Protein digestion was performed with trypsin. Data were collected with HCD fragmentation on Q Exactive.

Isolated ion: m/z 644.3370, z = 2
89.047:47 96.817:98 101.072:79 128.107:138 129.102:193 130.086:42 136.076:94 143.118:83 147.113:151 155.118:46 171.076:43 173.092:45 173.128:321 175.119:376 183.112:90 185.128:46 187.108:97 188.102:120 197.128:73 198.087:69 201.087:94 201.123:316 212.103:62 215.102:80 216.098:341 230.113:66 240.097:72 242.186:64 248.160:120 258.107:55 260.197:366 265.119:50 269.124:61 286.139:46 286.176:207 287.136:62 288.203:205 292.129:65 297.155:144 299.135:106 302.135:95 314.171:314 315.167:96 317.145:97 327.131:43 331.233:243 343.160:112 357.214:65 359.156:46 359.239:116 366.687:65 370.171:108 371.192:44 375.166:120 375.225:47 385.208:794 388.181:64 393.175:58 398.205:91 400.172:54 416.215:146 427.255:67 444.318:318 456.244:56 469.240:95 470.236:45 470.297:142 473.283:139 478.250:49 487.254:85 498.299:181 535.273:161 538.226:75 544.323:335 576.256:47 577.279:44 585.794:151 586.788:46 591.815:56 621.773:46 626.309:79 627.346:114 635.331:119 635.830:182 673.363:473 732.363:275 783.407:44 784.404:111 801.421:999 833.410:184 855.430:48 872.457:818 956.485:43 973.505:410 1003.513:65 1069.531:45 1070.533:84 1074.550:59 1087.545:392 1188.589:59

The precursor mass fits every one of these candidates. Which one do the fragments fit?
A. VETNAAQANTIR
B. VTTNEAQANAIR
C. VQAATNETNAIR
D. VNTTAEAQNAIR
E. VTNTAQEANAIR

Answer: E
In terms of matched b and y ions, the counts are 3 for A, 10 for B, 5 for C, 12 for D and 15 for E.

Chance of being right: 99%
Assignments: 101.07 [imm. Q] | 173.09 [internal-TA] | 173.13 [a2] | 175.12 [y1] | 183.11 [b2-H2O] | 185.13 [internal-AI] | 188.10 [internal-TN-CO] | 198.09 [internal-TN-H2O] | 201.09 [internal-EA] | 201.12 [b2] | 216.10 [internal-TN] | 230.11 [internal-QE-CO] | 240.10 [internal-QE-H2O] | 258.11 [internal-QE] | 269.12 [internal-NTA-H2O] | 287.14 [internal-NTA] | 288.20 [y2] | 297.16 [b3-H2O] | 299.14 [internal-TNT-H2O] | 315.17 [b3] | 317.15 [internal-TNT] | 359.24 [y3] | 388.18 [internal-TNTA] | 398.21 [b4-H2O] | 416.22 [b4] | 469.24 [b5-H2O] | 473.28 [y4] | 478.25 [y9-H2O^2] | 487.25 [b5] | 535.27 [y10-H2O^2] | 544.32 [y5] | 585.79 [y11-H2O^2] | 635.33 [p-H2O^2] | 635.83 [p-H2O^2 isotope] | 673.36 [y6] | 783.41 [y7-H2O] | 801.42 [y7] | 855.43 [y8-NH3] | 872.46 [y8] | 956.49 [y9-NH3] | 973.51 [y9] | 1069.53 [y10-H2O] | 1087.55 [y10] | 1188.59 [y11]